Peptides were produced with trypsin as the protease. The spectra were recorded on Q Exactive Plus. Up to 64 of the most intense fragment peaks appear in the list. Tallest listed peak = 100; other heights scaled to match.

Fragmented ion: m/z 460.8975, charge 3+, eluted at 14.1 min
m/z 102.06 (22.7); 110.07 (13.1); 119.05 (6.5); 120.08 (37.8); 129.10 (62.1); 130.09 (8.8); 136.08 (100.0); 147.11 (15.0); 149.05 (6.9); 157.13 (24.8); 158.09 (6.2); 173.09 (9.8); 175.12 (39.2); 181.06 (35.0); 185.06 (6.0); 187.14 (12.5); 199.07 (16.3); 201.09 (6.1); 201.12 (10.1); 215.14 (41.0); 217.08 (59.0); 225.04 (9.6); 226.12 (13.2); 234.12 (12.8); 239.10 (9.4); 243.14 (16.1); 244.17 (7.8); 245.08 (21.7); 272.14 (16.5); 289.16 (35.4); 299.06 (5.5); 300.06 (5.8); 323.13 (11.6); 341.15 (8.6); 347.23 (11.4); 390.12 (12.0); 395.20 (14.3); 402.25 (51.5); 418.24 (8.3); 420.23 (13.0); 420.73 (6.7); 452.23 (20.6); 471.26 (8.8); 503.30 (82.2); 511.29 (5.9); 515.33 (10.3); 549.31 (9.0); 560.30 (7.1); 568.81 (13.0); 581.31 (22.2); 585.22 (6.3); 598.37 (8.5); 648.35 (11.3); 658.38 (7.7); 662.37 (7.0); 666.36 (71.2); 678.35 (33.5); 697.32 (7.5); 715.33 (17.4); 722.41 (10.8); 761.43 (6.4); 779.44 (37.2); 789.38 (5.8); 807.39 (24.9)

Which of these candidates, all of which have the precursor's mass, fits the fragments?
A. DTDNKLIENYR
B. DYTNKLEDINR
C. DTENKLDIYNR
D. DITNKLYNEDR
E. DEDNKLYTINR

E
Matching the b and y ions to the spectrum gives 3 for A, 3 for B, 4 for C, 1 for D and 10 for E.

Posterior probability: 0.99
Peak labels: 102.06: immonium E | 136.08: immonium Y | 158.09: y1-NH3 | 175.12: y1 | 187.14: TI-CO internal | 215.14: TI internal | 217.08: a2 | 245.08: b2 | 272.14: y2-NH3 | 289.16: y2 | 402.25: y3 | 471.26: DNKL internal | 503.30: y4 | 511.29: y8 2+ | 568.81: y9 2+ | 585.22: b5-NH3 | 648.35: y5-H2O | 666.36: y5 | 697.32: b6-H2O | 715.33: b6 | 761.43: y6-H2O | 779.44: y6